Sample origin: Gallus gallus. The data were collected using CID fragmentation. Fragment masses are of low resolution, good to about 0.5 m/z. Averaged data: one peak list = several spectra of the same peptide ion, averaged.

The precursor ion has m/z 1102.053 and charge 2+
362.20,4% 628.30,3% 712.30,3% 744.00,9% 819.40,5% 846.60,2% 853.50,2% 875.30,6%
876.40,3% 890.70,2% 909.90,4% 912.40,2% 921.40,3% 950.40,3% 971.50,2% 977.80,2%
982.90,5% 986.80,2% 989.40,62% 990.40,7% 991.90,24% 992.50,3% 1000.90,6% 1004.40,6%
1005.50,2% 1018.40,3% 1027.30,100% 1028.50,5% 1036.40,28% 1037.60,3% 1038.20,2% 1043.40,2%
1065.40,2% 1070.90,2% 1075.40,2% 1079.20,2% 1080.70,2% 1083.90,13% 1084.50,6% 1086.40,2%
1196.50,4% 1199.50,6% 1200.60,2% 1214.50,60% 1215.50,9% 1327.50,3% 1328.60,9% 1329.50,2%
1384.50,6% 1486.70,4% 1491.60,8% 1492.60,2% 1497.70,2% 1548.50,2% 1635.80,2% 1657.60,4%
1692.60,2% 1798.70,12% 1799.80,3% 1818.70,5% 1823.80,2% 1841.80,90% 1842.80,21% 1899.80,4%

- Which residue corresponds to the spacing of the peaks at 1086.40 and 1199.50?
  The observed gap, 113.10, agrees with the residue mass of leucine or isoleucine (L/I), 113.08.

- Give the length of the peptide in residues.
  The peptide is 20 residues long.

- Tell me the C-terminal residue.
  Residue: leucine or isoleucine (L/I).

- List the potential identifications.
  {"YVVPSC(+57.02)LGLPLEYGSYTTAL": 0.99}

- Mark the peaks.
  712.30 = y7 | 875.30 = y8 +Y | 1004.40 = y9 +E | 1214.50 = y11 +PL | 1327.50 = y12 +L | 1384.50 = y13 +G | 1497.70 = y14 +L | 1657.60 = y15 +C(+57.02) | 1841.80 = y17 +PS | 362.20 = b3 +YVV | 819.40 = b7 | 989.40 = b9 +GL | 1086.40 = b10 +P | 1199.50 = b11 +L | 1328.60 = b12 +E | 1491.60 = b13 +Y | 1635.80 = b15 +GS | 1798.70 = b16 +Y | 1899.80 = b17 +T | 1196.50 = y11-H2O | 1823.80 = y17-H2O | 971.50 = b9-H2O | 990.40 = b9 M+1 | 1005.50 = y9 M+1 | 1200.60 = b11 M+1 | 1215.50 = y11 M+1 | 1329.50 = b12 M+1 | 1492.60 = b13 M+1 | 1799.80 = b16 M+1 | 1842.80 = y17 M+1

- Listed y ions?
  y7, y8, y9, y11, y12, y13, y14, y15 and y17.

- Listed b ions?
  b3, b7, b9, b10, b11, b12, b13, b15, b16 and b17.